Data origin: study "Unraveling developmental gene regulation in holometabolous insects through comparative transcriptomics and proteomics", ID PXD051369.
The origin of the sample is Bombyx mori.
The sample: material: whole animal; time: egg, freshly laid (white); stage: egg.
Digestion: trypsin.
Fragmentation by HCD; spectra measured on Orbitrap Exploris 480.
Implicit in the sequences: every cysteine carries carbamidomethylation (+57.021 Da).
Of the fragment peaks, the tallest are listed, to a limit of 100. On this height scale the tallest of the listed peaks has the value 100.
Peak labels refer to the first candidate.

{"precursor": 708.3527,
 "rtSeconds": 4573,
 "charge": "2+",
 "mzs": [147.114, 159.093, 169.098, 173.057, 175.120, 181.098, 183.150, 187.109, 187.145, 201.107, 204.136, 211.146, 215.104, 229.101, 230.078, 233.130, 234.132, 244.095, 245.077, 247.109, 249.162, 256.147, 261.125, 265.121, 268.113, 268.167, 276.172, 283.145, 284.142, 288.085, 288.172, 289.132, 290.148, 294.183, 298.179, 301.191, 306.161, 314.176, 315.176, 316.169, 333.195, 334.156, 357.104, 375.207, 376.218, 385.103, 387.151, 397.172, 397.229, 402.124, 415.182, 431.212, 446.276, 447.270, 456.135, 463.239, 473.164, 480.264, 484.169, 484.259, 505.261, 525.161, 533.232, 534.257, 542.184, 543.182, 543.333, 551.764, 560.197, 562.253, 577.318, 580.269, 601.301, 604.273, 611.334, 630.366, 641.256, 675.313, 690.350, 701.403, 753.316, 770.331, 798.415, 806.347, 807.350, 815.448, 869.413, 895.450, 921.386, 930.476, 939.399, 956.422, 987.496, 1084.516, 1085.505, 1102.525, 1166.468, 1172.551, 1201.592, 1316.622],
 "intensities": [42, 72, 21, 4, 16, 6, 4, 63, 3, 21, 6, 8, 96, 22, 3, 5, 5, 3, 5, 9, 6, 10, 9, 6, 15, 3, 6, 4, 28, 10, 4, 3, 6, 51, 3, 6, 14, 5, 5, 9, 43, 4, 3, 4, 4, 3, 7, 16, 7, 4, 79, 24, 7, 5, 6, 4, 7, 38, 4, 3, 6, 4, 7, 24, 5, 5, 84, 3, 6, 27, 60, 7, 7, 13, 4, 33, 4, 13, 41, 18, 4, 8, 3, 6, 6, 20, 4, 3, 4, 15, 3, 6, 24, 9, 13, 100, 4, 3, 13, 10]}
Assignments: 147.114 -> y1 +K; 333.195 -> y2 +W; 446.276 -> y3 +L; 543.333 -> y4 +P; 630.366 -> y5 +S; 701.403 -> y6 +A; 815.448 -> y7 +N; 930.476 -> y8 +D; 987.496 -> y9 +G; 1102.525 -> y10 +N[Deamidated]; 551.764 -> y10++; 1201.592 -> y11 +V; 601.301 -> y11++; 1316.622 -> y12 +D; 215.104 -> b2 +VD; 314.176 -> b3 +V; 316.169 -> y2-NH3; 798.415 -> y7-NH3; 1084.516 -> y10-H2O; 1085.505 -> y10-NH3; 187.109 -> a2; 173.057 -> int(N[Deamidated]G); 183.150 -> int(PL-CO); 211.146 -> int(PL); 230.078 -> int(DN); 288.085 -> int(N[Deamidated]GD); 298.179 -> int(SPL); 387.151 -> int(DVN[Deamidated]G); 397.229 -> int(PLW); 484.259 -> int(SPLW); 159.093 -> Imm-W
Call: VDVN[Deamidated]GDNASPLWK, 90%
Modifications: deamidation on N4; Calculated mass: 1414.6729 Da; Cleavages seen: 12 of 12; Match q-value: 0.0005; Source protein: Glutathione peroxidase (gpx, Q4H1F9); Neutral mass: 1414.691 Da